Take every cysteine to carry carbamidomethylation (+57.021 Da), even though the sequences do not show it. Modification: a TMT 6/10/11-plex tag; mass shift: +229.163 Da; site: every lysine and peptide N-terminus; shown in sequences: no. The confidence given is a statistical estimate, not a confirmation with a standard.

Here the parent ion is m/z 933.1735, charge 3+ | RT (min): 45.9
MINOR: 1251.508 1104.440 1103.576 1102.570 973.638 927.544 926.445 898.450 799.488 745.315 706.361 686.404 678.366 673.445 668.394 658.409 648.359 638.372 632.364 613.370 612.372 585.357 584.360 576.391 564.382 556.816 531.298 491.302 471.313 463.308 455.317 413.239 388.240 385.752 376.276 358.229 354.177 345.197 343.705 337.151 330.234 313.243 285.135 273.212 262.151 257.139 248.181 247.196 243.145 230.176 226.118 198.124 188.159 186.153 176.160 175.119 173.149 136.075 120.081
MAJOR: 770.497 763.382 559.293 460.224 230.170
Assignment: DDVFGYPQQFEDKPPLSK - very strong, 99%
Modified residues: only the fixed ones; Monoisotopic mass: 2796.4943 Da; Mass error: +1.6 ppm; Share of listed intensity explained: 70%; Species: Rattus norvegicus; Measured neutral mass: 2796.499 Da; Residues the ladder does not order: P7-D12
Explained peaks: 376.276 [y1+], 463.308 [y2+], 576.391 [y3+], 673.445 [y4+], 770.497 [y5+], 385.752 [y5++], 564.382 [y6++], 345.197 [b1+], 460.224 [b2+], 559.293 [b3+], 706.361 [b4+], 763.382 [b5+], 926.445 [b6+], 531.298 [a3+], 678.366 [a4+], 898.450 [a6+], 198.124 [int. PQ-CO], 226.118 [int. PQ], 354.177 [int. PQQ], 455.317 [int. KP], 745.315 [int. PQQFED], 120.081 [immonium F], 136.075 [immonium Y], 230.170 [intact tag]

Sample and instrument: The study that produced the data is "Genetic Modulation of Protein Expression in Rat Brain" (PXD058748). The sample is from Rattus norvegicus. The sample: material: whole brain. Proteins were digested with trypsin. The mass spectrometer used was Orbitrap Fusion, with HCD as the fragmentation method.